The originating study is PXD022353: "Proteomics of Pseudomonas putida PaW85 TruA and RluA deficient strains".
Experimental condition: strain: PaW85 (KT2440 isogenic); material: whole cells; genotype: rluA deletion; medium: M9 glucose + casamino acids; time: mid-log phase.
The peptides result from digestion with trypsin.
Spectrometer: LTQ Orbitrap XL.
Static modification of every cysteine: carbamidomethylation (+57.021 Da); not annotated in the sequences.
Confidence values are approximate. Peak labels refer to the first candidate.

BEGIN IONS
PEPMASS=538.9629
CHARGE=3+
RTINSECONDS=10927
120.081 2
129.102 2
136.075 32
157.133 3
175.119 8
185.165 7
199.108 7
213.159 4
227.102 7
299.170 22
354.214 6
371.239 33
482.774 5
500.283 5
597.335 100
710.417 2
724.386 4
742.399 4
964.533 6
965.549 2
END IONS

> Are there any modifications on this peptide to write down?
No, none to report.

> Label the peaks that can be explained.
136.075 is Imm-Y, 175.119 is y1, 185.165 is a2, 199.108 is internal PE-CO, 213.159 is b2, 227.102 is internal PE, 299.170 is y5++, 354.214 is y3-NH3, 371.239 is y3, 500.283 is y4, 597.335 is y5, 710.417 is y6, 724.386 is b7-H2O, 742.399 is b7

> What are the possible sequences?
LVETLDAYIPEPVR (0.99)

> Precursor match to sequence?
The calculated m/z comes out at 538.9628, for an error of +0.2 ppm.

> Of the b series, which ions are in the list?
b2 and b7.